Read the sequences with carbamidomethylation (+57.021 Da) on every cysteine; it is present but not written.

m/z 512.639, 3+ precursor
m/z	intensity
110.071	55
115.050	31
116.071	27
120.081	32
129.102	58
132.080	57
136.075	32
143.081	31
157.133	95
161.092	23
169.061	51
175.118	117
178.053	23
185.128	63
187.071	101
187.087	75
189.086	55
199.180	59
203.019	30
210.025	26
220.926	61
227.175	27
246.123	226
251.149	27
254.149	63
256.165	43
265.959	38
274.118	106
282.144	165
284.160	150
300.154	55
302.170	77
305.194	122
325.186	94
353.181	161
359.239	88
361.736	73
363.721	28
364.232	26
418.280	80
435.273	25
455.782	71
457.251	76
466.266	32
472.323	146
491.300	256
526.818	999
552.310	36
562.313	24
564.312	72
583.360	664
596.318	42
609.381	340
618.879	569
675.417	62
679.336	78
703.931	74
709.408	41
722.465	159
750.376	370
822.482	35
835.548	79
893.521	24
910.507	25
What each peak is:
143.081: int AA
157.133: int LA-CO
169.061: b(2)-H2O
175.118: y(1)
185.128: int LA
187.071: b(2)
199.180: int LL-CO
227.175: int LL
256.165: int ALA
282.144: b(3)-H2O
300.154: b(3)
353.181: b(4)-H2O
363.721: y(6)++
455.782: y(8)++
457.251: y(4)
466.266: b(5)-H2O
491.300: y(9)++
526.818: y(10)++
583.360: y(11)++
618.879: y(12)++
675.417: y(13)++
703.931: y(14)++
709.408: y(6)-NH3
893.521: y(8)-NH3
Candidates, best first:
  EGLALAAALLRPQGR, 0.99
Elemental formula: C67H118N22O19 | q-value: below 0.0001 | Measured neutral mass: 1534.895 Da | Stretches of unproven order: A8-L9, L10-R11, P12-G14

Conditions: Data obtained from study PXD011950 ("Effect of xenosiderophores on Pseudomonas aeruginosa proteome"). The specimen is from Pseudomonas aeruginosa PAO1. The sample: strain: PAO1; material: cell lysate; medium: iron-starvation medium. Protein digestion was performed with trypsin. The instrument was Q Exactive.